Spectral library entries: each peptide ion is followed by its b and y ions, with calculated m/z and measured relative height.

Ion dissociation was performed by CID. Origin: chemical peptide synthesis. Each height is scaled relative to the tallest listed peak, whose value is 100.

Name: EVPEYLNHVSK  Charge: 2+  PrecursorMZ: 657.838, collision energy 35
(229.118,1) = b2
(234.145,1) = y2
(326.171,1) = b3
(333.213,1) = y3
(349.203,1) = y6++
(430.735,1) = y7++
(455.214,1) = b4
(470.272,1) = y4
(495.256,1) = y8++
(541.269,1) = b9++
(543.783,100) = y9++
(584.315,3) = y5
(593.317,1) = y10++
(618.277,1) = b5
(697.399,2) = y6
(731.361,1) = b6
(845.404,1) = b7
(860.462,4) = y7
(982.463,1) = b8
(989.505,1) = y8
(1081.531,1) = b9
(1086.558,7) = y9
(1168.563,1) = b10
(1185.626,1) = y10

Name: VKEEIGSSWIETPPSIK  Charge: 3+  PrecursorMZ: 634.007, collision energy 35
(228.171,3) = b2
(260.197,1) = y2
(271.171,10) = y5++
(300.174,1) = b5++
(321.695,3) = y6++
(328.684,1) = b6++
(347.229,3) = y3
(357.213,2) = b3
(372.200,2) = b7++
(386.216,3) = y7++
(415.716,1) = b8++
(442.758,9) = y8++
(444.282,8) = y4
(486.256,7) = b4
(508.756,13) = b9++
(535.798,9) = y9++
(541.334,64) = y5
(565.298,39) = b10++
(579.314,3) = y10++
(599.340,19) = b5
(622.830,6) = y11++
(642.382,51) = y6
(651.340,6) = y12++
(656.361,3) = b6
(680.343,27) = b12++
(707.882,3) = y13++
(728.870,1) = b13++
(743.393,8) = b7
(771.425,100) = y7
(772.404,47) = y14++
(777.396,1) = b14++
(830.425,9) = b8
(877.454,6) = b16++
(884.509,25) = y8
(1016.505,32) = b9
(1070.588,1) = y9
(1129.589,16) = b10
(1157.620,1) = y10
(1244.652,1) = y11
(1258.631,1) = b11
(1301.674,1) = y12
(1359.679,1) = b12

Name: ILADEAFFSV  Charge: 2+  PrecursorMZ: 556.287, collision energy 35
(205.118,34) = y2
(227.175,17) = b2
(298.213,6) = b3
(352.187,62) = y3
(413.239,27) = b4
(499.255,100) = y4
(542.282,59) = b5
(570.292,42) = y5
(613.319,80) = b6
(699.335,4) = y6
(760.388,60) = b7
(814.362,10) = y7
(885.399,14) = y8
(907.456,90) = b8
(994.488,40) = b9